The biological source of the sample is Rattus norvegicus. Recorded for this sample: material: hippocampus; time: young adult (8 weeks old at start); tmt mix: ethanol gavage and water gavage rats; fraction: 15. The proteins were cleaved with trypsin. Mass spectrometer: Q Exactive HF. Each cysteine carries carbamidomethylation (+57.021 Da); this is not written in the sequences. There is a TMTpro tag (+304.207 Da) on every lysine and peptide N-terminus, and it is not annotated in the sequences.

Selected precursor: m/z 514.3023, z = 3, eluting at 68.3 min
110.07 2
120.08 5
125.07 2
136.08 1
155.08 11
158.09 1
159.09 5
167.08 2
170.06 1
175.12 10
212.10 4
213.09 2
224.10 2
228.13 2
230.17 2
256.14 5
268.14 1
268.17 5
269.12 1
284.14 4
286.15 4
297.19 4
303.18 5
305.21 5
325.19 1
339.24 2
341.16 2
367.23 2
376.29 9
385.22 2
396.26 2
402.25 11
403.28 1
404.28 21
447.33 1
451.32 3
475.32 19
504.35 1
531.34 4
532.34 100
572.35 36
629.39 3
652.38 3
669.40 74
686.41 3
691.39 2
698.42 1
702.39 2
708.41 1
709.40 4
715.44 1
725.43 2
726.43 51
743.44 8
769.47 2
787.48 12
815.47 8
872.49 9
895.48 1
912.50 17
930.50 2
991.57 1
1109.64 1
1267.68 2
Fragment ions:
m/z 175.12: y1
m/z 303.18: y2
m/z 402.25: y3
m/z 572.35: y5
m/z 669.40: y6
m/z 726.43: y7
m/z 912.50: y8
m/z 404.28: b1
m/z 475.32: b2
m/z 532.34: b3
m/z 629.39: b4
m/z 815.47: b5
m/z 872.49: b6
m/z 158.09: y1-17
m/z 286.15: y2-17
m/z 385.22: y3-17
m/z 652.38: y6-17
m/z 709.40: y7-17
m/z 895.48: y8-17
m/z 376.29: a1
m/z 447.33: a2
m/z 504.35: a3
m/z 787.48: a5
m/z 155.08: int(GP)
m/z 212.10: int(GPG)
m/z 228.13: int(VQ)
m/z 256.14: int(PW-28)
m/z 268.17: int(PGL)
m/z 284.14: int(PW)
m/z 325.19: int(GPGL)
m/z 341.16: int(GPW)
m/z 367.23: int(PGLV)
m/z 159.09: imm. W
m/z 305.21: tag ion
Likeliest peptide: VAGPWGPGLVQR
ID confidence: 0.99
Other candidates: none
Monoisotopic mass: 1539.8846 Da
Error: +0.3 ppm
Explained intensity: 87%
Cleavages seen: 10 of 11
Protein match: (Lyso)-N-acylphosphatidylethanolamine lipase (Abhd4, A0A8I6ADA8)
Organism: Rattus norvegicus
Residues the ladder does not order: G8-L9